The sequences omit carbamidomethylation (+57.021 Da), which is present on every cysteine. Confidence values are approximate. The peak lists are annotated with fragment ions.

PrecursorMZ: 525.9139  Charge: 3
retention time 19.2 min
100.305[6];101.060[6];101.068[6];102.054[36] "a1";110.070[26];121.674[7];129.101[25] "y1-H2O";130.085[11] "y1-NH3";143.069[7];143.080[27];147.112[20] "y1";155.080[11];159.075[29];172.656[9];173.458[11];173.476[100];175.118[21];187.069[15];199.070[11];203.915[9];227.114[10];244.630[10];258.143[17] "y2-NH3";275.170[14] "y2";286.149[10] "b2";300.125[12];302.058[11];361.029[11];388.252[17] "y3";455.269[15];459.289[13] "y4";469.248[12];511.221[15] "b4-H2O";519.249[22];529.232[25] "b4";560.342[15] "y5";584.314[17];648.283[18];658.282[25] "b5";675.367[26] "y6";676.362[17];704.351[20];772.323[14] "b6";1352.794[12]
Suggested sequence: ERENENEDTALQK [0.99]
Molecular formula: C62H102N20O28; Theoretical neutral mass: 1574.7172 Da; Precursor error: +1.7 ppm; Intensity explained: 37%; Cleavages seen: 10 of 12; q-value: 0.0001; Protein match: Ras-interacting protein 1 (H4Q32_017754, A0ABQ8LXK5); Protein's organism: Labeo rohita; Measured neutral mass: 1574.720 Da

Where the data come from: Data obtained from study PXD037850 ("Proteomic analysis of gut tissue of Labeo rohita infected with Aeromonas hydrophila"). Derived from Labeo rohita. The sample: material: intestine tissue; treatment: vehicle (PBS injection); time: 48 hours post infection. Enzyme: trypsin. Tandem mass spectra were obtained on Orbitrap Fusion by means of HCD fragmentation.